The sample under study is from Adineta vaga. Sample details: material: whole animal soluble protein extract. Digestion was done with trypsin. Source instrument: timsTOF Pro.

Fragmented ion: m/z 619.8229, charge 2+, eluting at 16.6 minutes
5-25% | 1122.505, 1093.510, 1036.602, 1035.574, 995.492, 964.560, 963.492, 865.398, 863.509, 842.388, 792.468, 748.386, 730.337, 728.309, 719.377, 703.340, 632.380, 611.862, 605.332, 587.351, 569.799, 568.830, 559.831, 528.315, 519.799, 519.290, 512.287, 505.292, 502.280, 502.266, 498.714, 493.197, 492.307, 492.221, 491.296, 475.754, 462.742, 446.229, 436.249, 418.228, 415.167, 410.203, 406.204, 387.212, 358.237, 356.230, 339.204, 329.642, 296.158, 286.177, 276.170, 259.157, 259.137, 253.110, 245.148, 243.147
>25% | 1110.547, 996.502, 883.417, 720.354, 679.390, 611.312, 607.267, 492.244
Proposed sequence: KNLYIN(+0.98)SETR (prob. 99%)
Molecular formula: C53H87N15O19
Share of listed intensity explained: 60%
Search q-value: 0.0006
Neutral mass: 1237.631 Da
Residues the ladder does not order: S7-E8, T9-R10
Identified fragments: 276.170 -> y2 | 492.244 -> y4 | 607.267 -> y5 | 720.354 -> y6 | 883.417 -> y7 | 996.502 -> y8 | 1110.547 -> y9 | 243.147 -> b2 | 356.230 -> b3 | 519.290 -> b4 | 632.380 -> b5 | 963.492 -> b8 | 259.137 -> y2-NH3 | 865.398 -> y7-H2O | 1093.510 -> y9-NH3 | 339.204 -> b3-NH3 | 502.266 -> b4-NH3 | 491.296 -> a4 | 611.312 -> prec-NH3++